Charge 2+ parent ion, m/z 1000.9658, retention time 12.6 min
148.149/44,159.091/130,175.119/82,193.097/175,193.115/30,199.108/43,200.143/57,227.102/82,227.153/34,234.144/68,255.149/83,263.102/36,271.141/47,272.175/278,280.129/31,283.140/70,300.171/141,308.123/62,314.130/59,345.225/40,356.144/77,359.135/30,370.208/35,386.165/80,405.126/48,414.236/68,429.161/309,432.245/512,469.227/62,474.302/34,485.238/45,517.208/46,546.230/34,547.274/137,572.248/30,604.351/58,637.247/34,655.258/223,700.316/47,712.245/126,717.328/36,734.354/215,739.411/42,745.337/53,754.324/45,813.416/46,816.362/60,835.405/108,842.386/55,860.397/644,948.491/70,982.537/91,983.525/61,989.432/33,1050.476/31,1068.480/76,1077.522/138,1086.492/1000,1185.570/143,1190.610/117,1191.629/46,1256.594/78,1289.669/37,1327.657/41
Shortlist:
  WLMDGAAAVPEPSEDPTSK	99%
Formula: C87H133N21O31S
Matched intensity: 62%
Backbone bonds with an ion: 11 of 18
Neutral mass: 1999.917 Da
Order not shown by the fragments: W1-L2, M3-D4, G5-A6, P12-E14, P16-T17, S18-K19
Explained peaks: y2+ at 234.14, y4+ at 432.25, y5+ at 547.27, y8+ at 860.40, y9+ at 989.43, y10+ at 1086.49, y11+ at 1185.57, y12+ at 1256.59, y13+ at 1327.66, b2+ at 300.17, b4+ at 546.23, b7+ at 745.34, b8+ at 816.36, y4-H2O+ at 414.24, y8-H2O+ at 842.39, y10-H2O+ at 1068.48, a2+ at 272.18, int(PT) at 199.11, int(PE) at 227.10, int(GAAA) at 271.14, int(PSED) at 429.16, int(PEPSED) at 655.26, immonium W at 159.09

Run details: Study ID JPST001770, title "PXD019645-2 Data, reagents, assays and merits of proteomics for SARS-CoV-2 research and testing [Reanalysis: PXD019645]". The protein sample was treated with trypsin for digestion. Mass spectrometer used: Orbitrap Fusion Lumos.